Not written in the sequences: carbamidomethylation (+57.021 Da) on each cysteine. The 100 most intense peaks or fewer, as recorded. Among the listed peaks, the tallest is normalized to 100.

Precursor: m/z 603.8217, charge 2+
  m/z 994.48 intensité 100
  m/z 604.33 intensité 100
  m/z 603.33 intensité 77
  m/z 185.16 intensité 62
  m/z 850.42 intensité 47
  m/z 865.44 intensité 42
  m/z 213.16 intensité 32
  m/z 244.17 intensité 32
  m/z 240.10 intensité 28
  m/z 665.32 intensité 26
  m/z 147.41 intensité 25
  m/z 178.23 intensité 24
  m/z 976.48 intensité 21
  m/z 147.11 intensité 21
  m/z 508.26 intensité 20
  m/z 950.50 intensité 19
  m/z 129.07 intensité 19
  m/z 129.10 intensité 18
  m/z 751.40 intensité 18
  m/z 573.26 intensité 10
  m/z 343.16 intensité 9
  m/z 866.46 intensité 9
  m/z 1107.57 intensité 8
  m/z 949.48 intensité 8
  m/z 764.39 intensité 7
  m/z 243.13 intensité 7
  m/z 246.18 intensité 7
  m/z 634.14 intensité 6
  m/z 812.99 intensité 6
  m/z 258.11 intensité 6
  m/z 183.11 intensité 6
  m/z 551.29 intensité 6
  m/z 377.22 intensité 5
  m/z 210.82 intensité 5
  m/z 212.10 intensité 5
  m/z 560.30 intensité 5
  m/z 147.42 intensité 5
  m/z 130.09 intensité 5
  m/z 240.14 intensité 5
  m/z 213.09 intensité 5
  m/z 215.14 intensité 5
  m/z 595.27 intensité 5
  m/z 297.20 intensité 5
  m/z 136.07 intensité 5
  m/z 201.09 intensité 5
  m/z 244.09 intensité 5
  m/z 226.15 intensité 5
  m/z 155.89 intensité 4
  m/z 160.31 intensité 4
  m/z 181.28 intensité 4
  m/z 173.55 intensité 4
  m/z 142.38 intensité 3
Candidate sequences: {"VLETVNFEQK": 0.99}
Molecular formula: C54H87N13O18
Calculated mass: 1205.6292 Da
Error: -0.3 ppm
Observed mass: 1205.629 Da
What each peak is:
  129.10 y1-18
  130.09 y1-17
  147.11 y1
  185.16 a2
  213.16 b2
  215.14 int LE-28
  243.13 int LE
  551.29 y4
  665.32 y5
  764.39 y6
  865.44 y7
  976.48 y8-18
  994.48 y8
  1107.57 y9

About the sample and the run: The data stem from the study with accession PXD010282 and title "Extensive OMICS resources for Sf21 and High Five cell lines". Species listed for the study: Spodoptera frugiperda and Trichoplusia ni. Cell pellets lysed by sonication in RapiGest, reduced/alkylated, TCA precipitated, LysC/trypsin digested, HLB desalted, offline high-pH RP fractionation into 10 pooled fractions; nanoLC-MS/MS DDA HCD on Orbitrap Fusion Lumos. Proteins were subjected to digestion with trypsin. These are deconvoluted peaks, so an ion of higher charge, the precursor included, can appear at its 1+ m/z.